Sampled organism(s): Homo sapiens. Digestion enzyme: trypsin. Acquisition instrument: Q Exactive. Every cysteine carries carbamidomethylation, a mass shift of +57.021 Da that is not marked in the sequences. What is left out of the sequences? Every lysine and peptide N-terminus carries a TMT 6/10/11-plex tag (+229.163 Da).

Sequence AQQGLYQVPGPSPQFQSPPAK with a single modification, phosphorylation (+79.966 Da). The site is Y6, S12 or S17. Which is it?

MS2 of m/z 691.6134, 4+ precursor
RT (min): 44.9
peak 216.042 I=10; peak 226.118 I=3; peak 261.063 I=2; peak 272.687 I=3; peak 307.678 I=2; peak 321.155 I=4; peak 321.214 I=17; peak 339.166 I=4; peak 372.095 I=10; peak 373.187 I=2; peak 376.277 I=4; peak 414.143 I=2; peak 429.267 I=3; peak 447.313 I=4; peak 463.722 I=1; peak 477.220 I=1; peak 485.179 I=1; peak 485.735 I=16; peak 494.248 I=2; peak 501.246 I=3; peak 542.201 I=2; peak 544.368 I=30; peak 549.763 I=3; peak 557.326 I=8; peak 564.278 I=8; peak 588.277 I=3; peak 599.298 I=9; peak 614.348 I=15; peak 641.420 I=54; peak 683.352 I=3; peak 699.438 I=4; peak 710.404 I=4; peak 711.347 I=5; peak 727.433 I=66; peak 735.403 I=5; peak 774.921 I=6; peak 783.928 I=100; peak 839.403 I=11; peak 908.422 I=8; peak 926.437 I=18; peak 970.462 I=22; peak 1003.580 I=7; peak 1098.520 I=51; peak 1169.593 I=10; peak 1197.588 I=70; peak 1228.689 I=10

Putting the modification on Y6 matches y13(2+) at 783.928, b7 at 1098.520 and b8 at 1197.588; putting it on S12 does not. With the modification on Y6 there is a fit to y13(2+) at 783.928, b7 at 1098.520 and b8 at 1197.588; with it on S17 there is not. The modification is placed on Y6, which gives AQQGLY[Phospho]QVPGPSPQFQSPPAK.

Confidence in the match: very high, 99%
Peak identities: 376.277 -> y1 | 447.313 -> y2 | 544.368 -> y3 | 272.687 -> y3(2+) | 641.420 -> y4 | 321.214 -> y4(2+) | 1003.580 -> y7 | 1228.689 -> y9 | 735.403 -> y12(2+) | 783.928 -> y13(2+) | 429.267 -> b2 | 557.326 -> b3 | 614.348 -> b4 | 727.433 -> b5 | 970.462 -> b6 | 1098.520 -> b7 | 1197.588 -> b8 | 774.921 -> y13-H2O(2+) | 710.404 -> b5-NH3 | 699.438 -> a5 | 1169.593 -> a8 | 226.118 -> int PQ | 339.166 -> int PGPS | 372.095 -> int Y[Phospho]Q | 373.187 -> int PQF | 414.143 -> int GLY[Phospho] | 485.179 -> int LY[Phospho]Q | 501.246 -> int PQFQ | 542.201 -> int QGLY[Phospho] | 564.278 -> int PGPSPQ | 588.277 -> int PQFQS | 216.042 -> immonium Y(ph)